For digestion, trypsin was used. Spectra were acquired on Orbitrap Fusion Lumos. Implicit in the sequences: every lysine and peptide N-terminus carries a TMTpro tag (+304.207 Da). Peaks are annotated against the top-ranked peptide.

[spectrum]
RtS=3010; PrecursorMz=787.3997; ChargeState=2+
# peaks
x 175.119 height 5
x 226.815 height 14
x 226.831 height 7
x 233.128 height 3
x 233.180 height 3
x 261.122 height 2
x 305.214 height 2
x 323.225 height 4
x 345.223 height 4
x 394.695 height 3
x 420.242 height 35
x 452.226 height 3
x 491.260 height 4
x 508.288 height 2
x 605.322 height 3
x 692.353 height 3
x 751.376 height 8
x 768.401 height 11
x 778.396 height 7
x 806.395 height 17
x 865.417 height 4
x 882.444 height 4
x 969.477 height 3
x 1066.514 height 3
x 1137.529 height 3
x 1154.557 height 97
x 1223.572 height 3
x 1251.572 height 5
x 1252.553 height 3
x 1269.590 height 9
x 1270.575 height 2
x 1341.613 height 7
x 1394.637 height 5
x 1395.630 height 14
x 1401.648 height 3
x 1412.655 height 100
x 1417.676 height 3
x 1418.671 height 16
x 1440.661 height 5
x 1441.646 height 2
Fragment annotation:
* 175.119 = y1
* 233.128 = PY-CO internal
* 261.122 = PY internal
* 305.214 = whole tag
* 345.223 = y3
* 420.242 = b1
* 491.260 = y4-NH3
* 508.288 = y4
* 605.322 = b3
* 692.353 = b4
* 751.376 = y6-NH3
* 768.401 = y6
* 778.396 = parent-H2O++
* 806.395 = b5
* 865.417 = y7-NH3
* 882.444 = y7
* 969.477 = y8
* 1066.514 = b7
* 1137.529 = y10-NH3
* 1154.557 = y10
Putative peptide: N(deam)GQSNPYYGLR
P(correct): 0.99
Not ruled out: none
Formula: C63[13C]7H105N17[15N]2O22; Precursor error: -0.5 ppm; Backbone bonds with an ion: 7 of 10; From protein: Uncharacterized protein (Bd2744, Q6MJM8); Precursor neutral mass: 1572.785 Da